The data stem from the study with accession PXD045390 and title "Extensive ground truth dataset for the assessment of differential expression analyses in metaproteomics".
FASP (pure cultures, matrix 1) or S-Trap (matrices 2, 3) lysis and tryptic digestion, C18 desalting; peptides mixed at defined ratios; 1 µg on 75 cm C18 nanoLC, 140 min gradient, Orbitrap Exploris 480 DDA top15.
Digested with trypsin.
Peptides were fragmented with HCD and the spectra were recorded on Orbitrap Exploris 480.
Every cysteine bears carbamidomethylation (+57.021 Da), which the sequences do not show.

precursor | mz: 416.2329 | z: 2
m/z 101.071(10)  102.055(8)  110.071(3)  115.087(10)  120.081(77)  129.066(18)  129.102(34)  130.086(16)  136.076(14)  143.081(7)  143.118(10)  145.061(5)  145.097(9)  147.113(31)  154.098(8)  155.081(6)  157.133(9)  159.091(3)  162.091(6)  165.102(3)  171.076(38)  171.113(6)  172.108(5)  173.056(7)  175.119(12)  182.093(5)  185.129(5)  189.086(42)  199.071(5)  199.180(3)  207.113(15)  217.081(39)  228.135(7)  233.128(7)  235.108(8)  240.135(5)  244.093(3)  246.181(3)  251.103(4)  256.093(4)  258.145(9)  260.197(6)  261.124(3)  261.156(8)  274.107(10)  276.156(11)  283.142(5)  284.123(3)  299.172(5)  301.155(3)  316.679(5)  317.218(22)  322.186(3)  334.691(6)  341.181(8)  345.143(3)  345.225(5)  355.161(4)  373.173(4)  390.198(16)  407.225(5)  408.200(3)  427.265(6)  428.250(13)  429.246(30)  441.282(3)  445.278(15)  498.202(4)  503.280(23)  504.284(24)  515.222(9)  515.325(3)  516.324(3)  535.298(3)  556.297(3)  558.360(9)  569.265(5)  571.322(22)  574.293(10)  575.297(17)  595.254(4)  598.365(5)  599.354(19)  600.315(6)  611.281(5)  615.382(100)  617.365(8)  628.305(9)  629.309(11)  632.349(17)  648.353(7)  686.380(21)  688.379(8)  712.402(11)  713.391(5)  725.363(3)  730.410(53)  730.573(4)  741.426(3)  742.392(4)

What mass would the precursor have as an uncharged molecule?
In daltons, 830.451, from (m/z − 1.00728) × 2.

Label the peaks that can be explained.
imm(Q) = 101.071 | y1-H2O = 129.102 | y1-NH3 = 130.086 | y1 = 147.113 | a2 = 189.086 | b2-H2O = 199.071 | b2 = 217.081 | b3-H2O = 256.093 | y2 = 260.197 | int(GLQ) = 299.172 | y3 = 317.218 | precursor-H2O^2 = 407.225 | y4-H2O = 427.265 | y4-NH3 = 428.250 | y4 = 445.278 | y5 = 558.360 | y6 = 615.382 | y7-H2O = 712.402 | y7 = 730.410

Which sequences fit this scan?
TDGLQGLK
Conf.: 0.99
Looks chimeric with: NDRELLLNEK, 3+, precursor 415.23. Ions: y2 = 276.156 | y3 = 390.198 | y4 = 503.280 | b4 = 515.222 | b5 = 628.305